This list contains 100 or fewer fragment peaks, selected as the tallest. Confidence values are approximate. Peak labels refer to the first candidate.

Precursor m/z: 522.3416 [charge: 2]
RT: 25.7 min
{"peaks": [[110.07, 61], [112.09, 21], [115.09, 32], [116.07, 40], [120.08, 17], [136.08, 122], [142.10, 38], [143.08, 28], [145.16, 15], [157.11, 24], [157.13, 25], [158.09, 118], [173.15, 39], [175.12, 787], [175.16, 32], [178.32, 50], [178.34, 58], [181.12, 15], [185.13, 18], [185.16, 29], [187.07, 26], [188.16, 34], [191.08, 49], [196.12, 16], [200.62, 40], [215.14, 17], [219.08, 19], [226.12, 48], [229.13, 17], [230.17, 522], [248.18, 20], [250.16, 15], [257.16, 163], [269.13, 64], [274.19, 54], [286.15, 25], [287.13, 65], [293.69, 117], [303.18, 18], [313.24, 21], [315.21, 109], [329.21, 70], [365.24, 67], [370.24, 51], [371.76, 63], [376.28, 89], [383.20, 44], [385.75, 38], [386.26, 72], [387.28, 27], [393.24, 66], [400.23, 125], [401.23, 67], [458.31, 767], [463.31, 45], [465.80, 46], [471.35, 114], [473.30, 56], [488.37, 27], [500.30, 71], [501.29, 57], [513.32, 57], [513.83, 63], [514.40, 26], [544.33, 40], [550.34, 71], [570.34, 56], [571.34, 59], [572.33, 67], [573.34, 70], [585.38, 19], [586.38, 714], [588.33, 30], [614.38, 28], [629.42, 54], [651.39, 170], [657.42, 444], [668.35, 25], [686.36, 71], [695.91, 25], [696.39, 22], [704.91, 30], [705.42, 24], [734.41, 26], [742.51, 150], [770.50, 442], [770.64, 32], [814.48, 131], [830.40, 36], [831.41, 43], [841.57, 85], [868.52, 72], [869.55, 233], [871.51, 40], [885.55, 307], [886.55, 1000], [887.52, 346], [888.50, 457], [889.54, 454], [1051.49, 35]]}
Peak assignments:
175.12,y(1)+
274.19,y(2)+
458.31,y(4)+
573.34,y(5)+
465.80,y(6)++
471.35,b(2)+
586.38,b(3)+
657.42,b(4)+
329.21,b(4)++
770.50,b(5)+
385.75,b(5)++
157.11,y(1)-H2O+
158.09,y(1)-NH3+
257.16,y(2)-NH3+
370.24,y(3)-NH3+
629.42,a(4)+
742.51,a(5)+
513.83,p-NH3++
112.09,imm(R-NH3)
230.17,tag ion
Possible sequences:
  LK(tmt)DALVR - near certain
PTMs: a TMT 6/10/11-plex tag on K2
Formula: C44[13C]4H87N12[15N]O12
Theoretical neutral mass: 1042.6702 Da
Precursor mass error: -1.5 ppm
Matched intensity: 43%
Backbone bonds with an ion: 6 of 6
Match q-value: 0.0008
Protein match: Dynactin subunit 1 (DCTN1, Q14203)
Location: 370-376
Organism: Homo sapiens
Stretches of unproven order: none

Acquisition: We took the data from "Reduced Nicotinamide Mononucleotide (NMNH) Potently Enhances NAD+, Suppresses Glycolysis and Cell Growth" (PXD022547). Taxonomy: Homo sapiens. Sample conditions: material: cultured cells. The digest was prepared with trypsin. Instrument: Orbitrap Fusion Lumos (fragmentation by HCD).